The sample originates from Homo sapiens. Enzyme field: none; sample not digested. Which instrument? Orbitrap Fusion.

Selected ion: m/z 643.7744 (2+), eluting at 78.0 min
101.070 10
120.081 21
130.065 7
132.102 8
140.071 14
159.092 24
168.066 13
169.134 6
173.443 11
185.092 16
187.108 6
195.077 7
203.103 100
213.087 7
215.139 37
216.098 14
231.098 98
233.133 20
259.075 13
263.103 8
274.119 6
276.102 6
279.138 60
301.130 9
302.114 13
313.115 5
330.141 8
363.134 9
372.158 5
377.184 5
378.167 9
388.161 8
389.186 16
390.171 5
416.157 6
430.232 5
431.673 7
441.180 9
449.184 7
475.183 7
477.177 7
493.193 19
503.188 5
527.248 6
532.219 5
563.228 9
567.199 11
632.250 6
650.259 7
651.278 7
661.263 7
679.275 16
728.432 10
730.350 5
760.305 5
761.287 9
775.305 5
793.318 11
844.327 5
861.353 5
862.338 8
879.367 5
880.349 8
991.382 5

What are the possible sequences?
TEFDWNSQM(+15.99)I
Probability: 99%

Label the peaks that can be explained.
- a2, 203.103
- b2, 231.098
- y2, 279.138
- y2-CH4SO, 215.139
- imm(W), 159.092
- imm(F), 120.081
- b4, 493.193
- y3-H2O, 389.186
- b5, 679.275
- SQ internal, 216.098
- DW internal, 302.114
- b6, 793.318
- imm(Q), 101.070
- b3, 378.167
- WN internal, 301.130
- SQM(+15.99) internal, 363.134
- FDWN internal, 563.228
- NSQ internal, 330.141
- y1, 132.102
- WNS internal, 388.161
- b7, 880.349
- b7-H2O, 862.338
- FD internal, 263.103
- a5, 651.278
- b5-H2O, 661.263
- NSQM(+15.99) internal, 477.177
- FDW internal, 449.184
- b2-H2O, 213.087
- b4-H2O, 475.183
- DWN internal, 416.157
- DW-CO internal, 274.119
- QM(+15.99) internal, 276.102
- b6-H2O, 775.305
- y6-CH4SO, 730.350
- y3-NH3, 390.171
- DWNS internal, 503.188
- y4-CH4SO, 430.232
- b8-NH3, 991.382

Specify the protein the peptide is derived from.
Poly(A) RNA polymerase GLD2 (TENT2, Q6PIY7), residues 400 to 409.